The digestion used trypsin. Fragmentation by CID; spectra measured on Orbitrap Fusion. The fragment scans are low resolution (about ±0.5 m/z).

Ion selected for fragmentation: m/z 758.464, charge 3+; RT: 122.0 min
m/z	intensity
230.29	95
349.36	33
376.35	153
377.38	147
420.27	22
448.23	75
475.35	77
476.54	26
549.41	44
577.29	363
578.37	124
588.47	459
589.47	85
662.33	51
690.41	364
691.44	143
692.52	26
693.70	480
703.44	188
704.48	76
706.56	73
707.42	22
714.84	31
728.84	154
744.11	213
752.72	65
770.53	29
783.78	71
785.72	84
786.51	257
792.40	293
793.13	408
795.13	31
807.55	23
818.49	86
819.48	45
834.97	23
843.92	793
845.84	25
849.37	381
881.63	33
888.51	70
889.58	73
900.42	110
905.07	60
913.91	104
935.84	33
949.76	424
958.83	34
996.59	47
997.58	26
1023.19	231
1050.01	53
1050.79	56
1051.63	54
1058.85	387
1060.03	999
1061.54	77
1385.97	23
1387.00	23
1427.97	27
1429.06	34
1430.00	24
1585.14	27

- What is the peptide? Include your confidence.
  [TMT6plex]-FAELPTPLK[TMT6plex]DDIVK[TMT6plex]
Posterior probability: 0.99

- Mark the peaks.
  349.36 = a1+; 376.35 = y1+; 420.27 = a2+; 448.23 = b2+; 475.35 = y2+; 476.54 = y2+ isotope; 549.41 = a3+; 577.29 = b3+; 578.37 = b3+ isotope; 588.47 = y3+; 589.47 = y3+ isotope; 690.41 = b4+; 691.44 = b4+ isotope; 693.70 = y8++; 703.44 = y4+; 704.48 = y4+ isotope; 728.84 = b9++; 744.11 = y9++; 785.72 = b10++; 792.40 = y10++; 818.49 = y5+; 819.48 = y5+ isotope; 843.92 = b11++; 849.37 = y11++; 888.51 = b6+; 900.42 = b12++; 913.91 = y12++; 949.76 = b13++; 1385.97 = y8+; 1387.00 = y8+ isotope

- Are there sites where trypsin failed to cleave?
  It contains 1, located after K9.

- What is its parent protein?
  Hydroxylamine reductase (PAPYR_324, A0ABQ8UZS3), residues 58 to 71.

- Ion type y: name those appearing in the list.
  y1, y2, y3, y4, y5, y8, y9, y10, y11 and y12.

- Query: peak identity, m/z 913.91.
  The peak at m/z 913.91 is y12++: the last 12 residues (ELPTPLKDDIVK), charge 2+.